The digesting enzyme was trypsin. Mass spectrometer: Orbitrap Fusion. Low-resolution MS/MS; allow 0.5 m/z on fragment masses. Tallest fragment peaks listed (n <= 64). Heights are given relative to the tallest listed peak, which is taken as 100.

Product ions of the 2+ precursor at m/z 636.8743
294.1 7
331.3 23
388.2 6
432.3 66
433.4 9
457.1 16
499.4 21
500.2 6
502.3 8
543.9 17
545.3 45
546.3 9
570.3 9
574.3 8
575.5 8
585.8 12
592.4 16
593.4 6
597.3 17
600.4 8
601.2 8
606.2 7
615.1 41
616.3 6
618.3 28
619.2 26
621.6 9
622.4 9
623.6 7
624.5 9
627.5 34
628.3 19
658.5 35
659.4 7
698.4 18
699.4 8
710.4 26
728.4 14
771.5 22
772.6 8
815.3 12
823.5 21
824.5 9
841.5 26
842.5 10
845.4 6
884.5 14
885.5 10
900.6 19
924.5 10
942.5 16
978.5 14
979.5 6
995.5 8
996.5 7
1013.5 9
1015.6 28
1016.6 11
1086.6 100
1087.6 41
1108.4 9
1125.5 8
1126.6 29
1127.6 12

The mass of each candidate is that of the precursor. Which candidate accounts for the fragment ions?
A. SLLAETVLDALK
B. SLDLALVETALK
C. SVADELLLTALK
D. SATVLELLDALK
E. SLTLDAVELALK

C
Counting the matched b and y ions gives 7 for A, 8 for B, 17 for C, 6 for D and 6 for E.

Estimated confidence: confident
Peaks accounted for: {"331.3": "y3", "432.3": "y4", "433.4": "y4 13C", "502.3": "b5", "543.9": "y10^2+", "545.3": "y5", "546.3": "y5 13C", "597.3": "b6-H2O", "615.1": "b6", "616.3": "b6 13C", "627.5": "prec-H2O^2+", "658.5": "y6", "659.4": "y6 13C", "710.4": "b7-H2O", "728.4": "b7", "771.5": "y7", "772.6": "y7 13C", "823.5": "b8-H2O", "824.5": "b8-H2O 13C", "841.5": "b8", "842.5": "b8 13C", "900.6": "y8", "924.5": "b9-H2O", "942.5": "b9", "995.5": "b10-H2O", "1013.5": "b10", "1015.6": "y9", "1016.6": "y9 13C", "1086.6": "y10", "1087.6": "y10 13C", "1126.6": "b11", "1127.6": "b11 13C"}